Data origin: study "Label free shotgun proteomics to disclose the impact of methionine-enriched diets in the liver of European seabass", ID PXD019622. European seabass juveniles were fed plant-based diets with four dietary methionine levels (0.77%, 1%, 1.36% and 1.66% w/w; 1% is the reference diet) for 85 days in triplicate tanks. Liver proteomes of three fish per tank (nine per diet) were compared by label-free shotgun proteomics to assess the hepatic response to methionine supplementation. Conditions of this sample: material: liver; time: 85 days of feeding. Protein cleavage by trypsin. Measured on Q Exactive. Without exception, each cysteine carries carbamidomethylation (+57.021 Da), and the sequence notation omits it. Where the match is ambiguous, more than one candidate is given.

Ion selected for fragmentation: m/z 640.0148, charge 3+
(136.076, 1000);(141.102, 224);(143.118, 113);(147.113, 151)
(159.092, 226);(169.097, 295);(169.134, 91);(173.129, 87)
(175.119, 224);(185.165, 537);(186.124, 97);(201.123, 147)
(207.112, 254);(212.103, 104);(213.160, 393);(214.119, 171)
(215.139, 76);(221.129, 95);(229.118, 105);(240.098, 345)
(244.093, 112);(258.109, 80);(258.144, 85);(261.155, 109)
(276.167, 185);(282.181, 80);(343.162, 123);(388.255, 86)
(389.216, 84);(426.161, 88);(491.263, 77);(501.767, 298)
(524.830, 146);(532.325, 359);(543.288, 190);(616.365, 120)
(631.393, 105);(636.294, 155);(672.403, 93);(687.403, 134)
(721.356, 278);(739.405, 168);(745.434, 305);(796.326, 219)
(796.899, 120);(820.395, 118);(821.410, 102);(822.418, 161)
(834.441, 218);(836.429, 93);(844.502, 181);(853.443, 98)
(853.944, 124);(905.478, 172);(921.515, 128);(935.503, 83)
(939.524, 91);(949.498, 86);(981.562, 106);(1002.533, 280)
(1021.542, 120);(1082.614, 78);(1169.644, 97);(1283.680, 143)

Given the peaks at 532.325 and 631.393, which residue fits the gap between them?
Peak-to-peak difference 99.068; matches valine (V), residue mass 99.068.

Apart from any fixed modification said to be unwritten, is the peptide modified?
No modification to report.

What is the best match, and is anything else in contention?
VLIDGHNSTHVNVPFLR
How sure: firm

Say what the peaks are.
a2	185.165
b2	213.160
y4	532.325
y6	745.434
y1	175.119
y7	844.502
y11	1283.680
y15^2+ iso1	853.944
y14^2+	796.899
y8	981.562
y5	631.393
y15^2+	853.443
y10	1169.644
b8	836.429
y9	1082.614

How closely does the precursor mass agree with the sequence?
The calculated m/z is 640.0146, so the error is +0.3 ppm.

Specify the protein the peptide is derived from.
Bile salt export pump (LOC127378842, A0A8C4HBF1), residues 1180 to 1196; number of other genes with the same peptide: 1.

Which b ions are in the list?
b2 and b8.